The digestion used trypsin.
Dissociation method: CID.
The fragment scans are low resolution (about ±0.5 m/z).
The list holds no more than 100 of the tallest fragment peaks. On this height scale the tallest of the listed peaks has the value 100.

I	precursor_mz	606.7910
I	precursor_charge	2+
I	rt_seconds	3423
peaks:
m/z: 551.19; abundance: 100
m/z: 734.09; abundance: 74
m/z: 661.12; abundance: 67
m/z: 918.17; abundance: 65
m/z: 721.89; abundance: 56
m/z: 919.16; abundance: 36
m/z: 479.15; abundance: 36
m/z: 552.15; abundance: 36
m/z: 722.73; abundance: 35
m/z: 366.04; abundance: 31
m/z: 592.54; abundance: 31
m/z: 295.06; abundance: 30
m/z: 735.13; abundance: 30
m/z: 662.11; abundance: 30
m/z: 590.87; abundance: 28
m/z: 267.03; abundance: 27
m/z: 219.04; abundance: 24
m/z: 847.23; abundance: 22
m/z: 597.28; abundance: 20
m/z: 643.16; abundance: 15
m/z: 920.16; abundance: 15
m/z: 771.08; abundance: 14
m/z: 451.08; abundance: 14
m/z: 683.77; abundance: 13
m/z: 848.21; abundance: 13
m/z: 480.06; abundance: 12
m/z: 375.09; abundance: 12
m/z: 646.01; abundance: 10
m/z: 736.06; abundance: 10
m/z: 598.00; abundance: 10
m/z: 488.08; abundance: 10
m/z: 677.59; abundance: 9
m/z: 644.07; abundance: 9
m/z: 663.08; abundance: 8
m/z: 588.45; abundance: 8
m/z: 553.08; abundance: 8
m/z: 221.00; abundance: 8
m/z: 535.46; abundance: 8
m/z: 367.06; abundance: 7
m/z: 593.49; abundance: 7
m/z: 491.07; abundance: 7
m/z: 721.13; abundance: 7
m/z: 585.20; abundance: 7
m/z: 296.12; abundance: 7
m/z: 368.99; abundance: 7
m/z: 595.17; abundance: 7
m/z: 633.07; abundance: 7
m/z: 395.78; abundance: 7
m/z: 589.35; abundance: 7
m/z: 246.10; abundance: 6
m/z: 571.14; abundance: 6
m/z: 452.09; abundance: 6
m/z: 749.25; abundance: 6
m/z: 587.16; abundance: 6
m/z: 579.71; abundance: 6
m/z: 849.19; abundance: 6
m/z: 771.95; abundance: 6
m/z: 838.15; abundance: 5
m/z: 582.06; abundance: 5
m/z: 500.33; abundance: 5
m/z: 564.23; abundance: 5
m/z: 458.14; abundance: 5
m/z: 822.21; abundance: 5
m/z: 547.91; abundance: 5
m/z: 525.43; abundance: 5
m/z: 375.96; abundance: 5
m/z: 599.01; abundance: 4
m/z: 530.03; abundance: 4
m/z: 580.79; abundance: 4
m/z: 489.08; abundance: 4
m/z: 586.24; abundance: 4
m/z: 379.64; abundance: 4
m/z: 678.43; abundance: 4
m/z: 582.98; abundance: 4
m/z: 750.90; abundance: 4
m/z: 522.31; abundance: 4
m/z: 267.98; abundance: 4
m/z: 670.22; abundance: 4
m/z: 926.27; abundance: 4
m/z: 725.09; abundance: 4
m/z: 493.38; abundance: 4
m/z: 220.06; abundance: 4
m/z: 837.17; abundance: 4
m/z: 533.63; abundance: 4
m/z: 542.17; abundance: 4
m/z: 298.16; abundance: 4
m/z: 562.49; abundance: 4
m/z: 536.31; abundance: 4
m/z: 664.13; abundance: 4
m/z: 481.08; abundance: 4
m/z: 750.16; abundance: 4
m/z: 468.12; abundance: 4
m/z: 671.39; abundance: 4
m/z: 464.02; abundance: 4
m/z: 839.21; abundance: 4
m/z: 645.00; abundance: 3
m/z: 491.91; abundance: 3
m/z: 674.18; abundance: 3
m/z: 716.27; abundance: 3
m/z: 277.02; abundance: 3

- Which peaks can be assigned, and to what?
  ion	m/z
y2 +AR	246.10
y3 +E	375.09
y4 +L	488.08
y6 +MD	734.09
y7 +I	847.23
y8 +A	918.17
b2 +YM	295.06
b3 +A	366.04
b4 +I	479.15
b6 +MD	725.09
b7 +L	838.15
y5-H2O	585.20
y6-H2O	716.27
b2-H2O	277.02
a2	267.03
a4	451.08
b3 isotope	367.06
b4 isotope	480.06
y6 isotope	735.13
b7 isotope	839.21
y7 isotope	848.21
y8 isotope	919.16

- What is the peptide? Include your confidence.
  #1 YMAIMDLEAR 0.99

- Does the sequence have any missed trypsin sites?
  Zero missed sites.

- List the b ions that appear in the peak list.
  b2, b3, b4, b6 and b7.

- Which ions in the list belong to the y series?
  y2, y3, y4, y6, y7 and y8.